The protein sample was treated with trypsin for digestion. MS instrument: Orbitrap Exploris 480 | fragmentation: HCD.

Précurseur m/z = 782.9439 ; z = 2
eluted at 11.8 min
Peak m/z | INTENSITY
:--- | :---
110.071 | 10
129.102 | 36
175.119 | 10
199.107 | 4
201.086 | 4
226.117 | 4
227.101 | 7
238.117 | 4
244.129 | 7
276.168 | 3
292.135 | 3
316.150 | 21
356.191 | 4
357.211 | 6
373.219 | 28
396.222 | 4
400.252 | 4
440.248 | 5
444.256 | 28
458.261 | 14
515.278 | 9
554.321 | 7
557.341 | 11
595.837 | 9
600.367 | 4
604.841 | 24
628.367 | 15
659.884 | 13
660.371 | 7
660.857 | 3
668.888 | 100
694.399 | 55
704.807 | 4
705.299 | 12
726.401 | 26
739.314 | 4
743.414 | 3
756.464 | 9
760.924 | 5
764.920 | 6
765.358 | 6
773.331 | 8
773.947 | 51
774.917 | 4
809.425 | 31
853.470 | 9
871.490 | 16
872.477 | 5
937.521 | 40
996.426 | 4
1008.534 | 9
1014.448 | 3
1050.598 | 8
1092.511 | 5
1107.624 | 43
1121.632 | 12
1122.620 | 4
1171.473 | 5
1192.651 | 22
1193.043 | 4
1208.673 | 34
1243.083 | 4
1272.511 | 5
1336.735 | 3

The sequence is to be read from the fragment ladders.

Converting the precursor at m/z 782.9439 (2+) to neutral mass gives 1563.873 Da.

y ions: C-terminus first, starting mass water plus a proton (19.018):
y1 175.119: +156.101 = R
y2 276.168: +101.049 = T
y3 373.219: +97.051 = P
y4 444.256: +71.037 = A
y5 557.341: +113.085 = L/I
y6 694.399: +137.058 = H
y7 809.425: +115.026 = D
y8 937.521: +128.096 = K
y9 1050.598: +113.077 = L/I
y10 1107.624: +57.026 = G
y11 1208.673: +101.049 = T
Subtract the last y ion from the whole peptide (MH+): 356.21 = unidentified residues

b fragments, read from the N-terminus, starting with one proton (1.007):
b(n) 357.211: +356.204 = unidentified residues
b(n) 458.261: +101.050 = T
b(n) 515.278: +57.017 = G
b(n) 628.367: +113.089 = L/I
b(n) 756.464: +128.097 = K
b(n) 871.490: +115.026 = D
b(n) 1121.632: +250.142 = tentatively H + L/I, order unknown

These steps get as far as [gap 356.204]TGLKDHLAPTR, leaving the gaps open. L is written for L/I.

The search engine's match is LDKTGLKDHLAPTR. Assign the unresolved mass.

LDK weighs 356.206, for the gap of 356.204.
The whole peptide comes to 1563.873 Da, against 1563.873 measured.

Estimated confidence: almost certain, 99%
Matched peaks: 110.071 (immonium H), 175.119 (y1), 199.107 (internal-PT), 244.129 (internal-DK), 276.168 (y2), 356.191 (y3-NH3), 357.211 (b3), 373.219 (y3), 400.252 (internal-KTGL), 440.248 (b4-H2O), 444.256 (y4), 458.261 (b4), 515.278 (b5), 554.321 (y10++), 557.341 (y5), 595.837 (y11-H2O++), 600.367 (a6), 604.841 (y11++), 628.367 (b6), 659.884 (y12-H2O++), 660.371 (y12-NH3++), 668.888 (y12++), 694.399 (y6), 726.401 (y13++), 756.464 (b7), 773.947 (prec-H2O++), 809.425 (y7), 853.470 (b8-H2O), 871.490 (b8), 937.521 (y8), 1050.598 (y9), 1107.624 (y10), 1121.632 (b10), 1208.673 (y11)